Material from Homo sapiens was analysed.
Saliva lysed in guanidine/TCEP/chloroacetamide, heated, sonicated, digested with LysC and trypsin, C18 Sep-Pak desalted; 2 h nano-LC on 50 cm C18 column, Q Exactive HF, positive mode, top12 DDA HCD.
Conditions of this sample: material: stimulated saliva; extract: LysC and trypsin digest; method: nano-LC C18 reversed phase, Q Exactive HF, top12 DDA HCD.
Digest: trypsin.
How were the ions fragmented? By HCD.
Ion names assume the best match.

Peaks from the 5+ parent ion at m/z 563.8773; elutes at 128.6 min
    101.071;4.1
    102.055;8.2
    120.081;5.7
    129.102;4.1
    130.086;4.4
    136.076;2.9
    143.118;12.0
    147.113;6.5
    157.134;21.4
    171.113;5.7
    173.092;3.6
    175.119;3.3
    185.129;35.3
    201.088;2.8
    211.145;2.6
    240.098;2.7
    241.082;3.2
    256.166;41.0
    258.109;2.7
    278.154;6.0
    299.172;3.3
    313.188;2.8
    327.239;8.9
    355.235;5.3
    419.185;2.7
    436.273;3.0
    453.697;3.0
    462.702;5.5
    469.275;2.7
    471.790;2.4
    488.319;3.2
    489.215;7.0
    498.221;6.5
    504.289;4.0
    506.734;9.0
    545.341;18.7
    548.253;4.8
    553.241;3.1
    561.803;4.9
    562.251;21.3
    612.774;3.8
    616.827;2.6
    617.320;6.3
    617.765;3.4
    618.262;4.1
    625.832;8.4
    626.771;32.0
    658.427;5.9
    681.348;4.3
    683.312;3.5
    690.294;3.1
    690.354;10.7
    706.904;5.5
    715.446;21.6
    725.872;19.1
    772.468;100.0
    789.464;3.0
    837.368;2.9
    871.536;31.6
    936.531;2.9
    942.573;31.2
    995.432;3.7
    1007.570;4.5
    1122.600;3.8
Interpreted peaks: 147.113 y1 | 278.154 y2 | 789.464 y6 | 936.531 y7 | 1007.570 y8 | 504.289 y8 2+ | 1122.600 y9 | 561.803 y9 2+ | 625.832 y10 2+ | 690.354 y11 2+ | 725.872 y12 2+ | 173.092 b2 | 553.241 b6 | 690.294 b7 | 837.368 b8 | 419.185 b8 2+ | 462.702 b9 2+ | 995.432 b10 | 498.221 b10 2+ | 562.251 b11 2+ | 626.771 b12 2+ | 683.312 b13 2+ | 129.102 y1-H2O | 130.086 y1-NH3 | 616.827 y10-H2O 2+ | 617.320 y10-NH3 2+ | 681.348 y11-H2O 2+ | 453.697 b9-H2O 2+ | 489.215 b10-H2O 2+ | 617.765 b12-H2O 2+ | 618.262 b12-NH3 2+ | 101.071 imm(Q) | 102.055 imm(E) | 120.081 imm(F)
Ranking:
1. ATGHGEHFSAQELAEQDAFLREIMK, probability 0.99
Modified residues: none | Elemental formula: C122H187N35O40S | Precursor mass error: +3.8 ppm | Share of listed intensity explained: 35% | Protein's organism: Homo sapiens | Neutral mass: 2814.350 Da